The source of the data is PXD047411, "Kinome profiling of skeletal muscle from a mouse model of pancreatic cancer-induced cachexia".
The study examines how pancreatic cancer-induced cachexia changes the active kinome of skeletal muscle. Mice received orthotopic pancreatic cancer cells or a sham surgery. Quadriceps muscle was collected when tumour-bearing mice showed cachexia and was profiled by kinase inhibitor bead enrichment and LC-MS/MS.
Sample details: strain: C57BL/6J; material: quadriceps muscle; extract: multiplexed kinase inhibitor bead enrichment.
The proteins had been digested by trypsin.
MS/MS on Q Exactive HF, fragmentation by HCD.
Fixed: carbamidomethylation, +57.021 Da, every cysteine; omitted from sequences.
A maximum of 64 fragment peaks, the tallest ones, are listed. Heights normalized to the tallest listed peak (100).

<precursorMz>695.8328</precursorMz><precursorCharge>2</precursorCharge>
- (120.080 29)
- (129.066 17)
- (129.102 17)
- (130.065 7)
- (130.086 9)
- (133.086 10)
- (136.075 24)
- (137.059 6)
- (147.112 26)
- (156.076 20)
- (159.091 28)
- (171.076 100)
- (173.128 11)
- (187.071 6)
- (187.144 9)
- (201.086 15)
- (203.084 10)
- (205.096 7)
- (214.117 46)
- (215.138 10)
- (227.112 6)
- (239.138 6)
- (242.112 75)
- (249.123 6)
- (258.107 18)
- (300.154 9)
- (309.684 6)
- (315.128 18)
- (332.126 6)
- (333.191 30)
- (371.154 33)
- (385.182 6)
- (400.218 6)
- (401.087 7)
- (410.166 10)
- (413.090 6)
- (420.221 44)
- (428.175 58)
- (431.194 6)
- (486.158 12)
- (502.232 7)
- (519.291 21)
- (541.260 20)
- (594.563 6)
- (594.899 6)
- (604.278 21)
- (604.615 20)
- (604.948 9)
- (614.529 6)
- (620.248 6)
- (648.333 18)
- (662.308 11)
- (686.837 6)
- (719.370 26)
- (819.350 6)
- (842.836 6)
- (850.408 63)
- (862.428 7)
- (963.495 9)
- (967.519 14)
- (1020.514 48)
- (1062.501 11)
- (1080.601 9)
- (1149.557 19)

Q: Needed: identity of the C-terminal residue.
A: K = lysine.

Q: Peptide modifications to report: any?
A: Yes, it is modified: acetylation on the N-terminus.

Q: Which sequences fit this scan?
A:
* [Acetyl]-AGAEGLMAEVSWK (confidence 0.99)

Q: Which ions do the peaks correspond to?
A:
* 129.07 = GA internal
* 129.10 = y1-H2O
* 130.09 = y1-NH3
* 147.11 = y1
* 159.09 = immonium W
* 171.08 = b2
* 187.07 = EG internal
* 201.09 = AE internal
* 203.08 = MA internal
* 214.12 = a3
* 242.11 = b3
* 258.11 = GAE internal
* 300.15 = EGL internal
* 315.13 = GAEG internal
* 332.13 = MAE internal
* 333.19 = y2
* 371.15 = b4
* 410.17 = b5-H2O
* 420.22 = y3
* 428.18 = b5
* 431.19 = EGLM internal
* 502.23 = EVSW internal
* 519.29 = y4
* 541.26 = b6
* 648.33 = y5
* 686.84 = precursor-H2O 2+
* 719.37 = y6
* 850.41 = y7
* 963.50 = y8
* 1020.51 = y9
* 1149.56 = y10